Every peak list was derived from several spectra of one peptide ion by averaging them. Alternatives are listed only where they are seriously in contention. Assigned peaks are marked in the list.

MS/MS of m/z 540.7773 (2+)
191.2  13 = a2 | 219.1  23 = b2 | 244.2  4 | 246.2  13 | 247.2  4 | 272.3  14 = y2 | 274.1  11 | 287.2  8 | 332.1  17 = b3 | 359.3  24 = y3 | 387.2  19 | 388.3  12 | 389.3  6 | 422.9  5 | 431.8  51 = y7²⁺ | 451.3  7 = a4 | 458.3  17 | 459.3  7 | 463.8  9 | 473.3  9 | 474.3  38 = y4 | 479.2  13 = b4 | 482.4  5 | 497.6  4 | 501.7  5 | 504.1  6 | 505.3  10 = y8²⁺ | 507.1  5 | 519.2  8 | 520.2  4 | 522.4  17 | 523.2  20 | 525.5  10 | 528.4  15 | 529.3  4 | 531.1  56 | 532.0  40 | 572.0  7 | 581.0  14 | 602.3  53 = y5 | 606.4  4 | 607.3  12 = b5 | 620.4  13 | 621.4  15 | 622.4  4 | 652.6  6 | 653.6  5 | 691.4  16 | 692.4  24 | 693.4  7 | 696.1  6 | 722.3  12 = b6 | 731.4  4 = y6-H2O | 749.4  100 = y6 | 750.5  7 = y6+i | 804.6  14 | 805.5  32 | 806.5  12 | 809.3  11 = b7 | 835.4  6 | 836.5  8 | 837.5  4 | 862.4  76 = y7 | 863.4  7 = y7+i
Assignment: AFLFQDSPR, probability 99%
Modifications: none; Chemical formula: C50H73N13O14; Theoretical neutral mass: 1079.5400 Da; Intensity explained: 48%; Bonds covered: 7 of 8; Stretches of unproven order: P8-R9

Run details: The sample originates from Rattus norvegicus. Which fragmentation method? CID. Fragment m/z values are accurate only to about 0.5.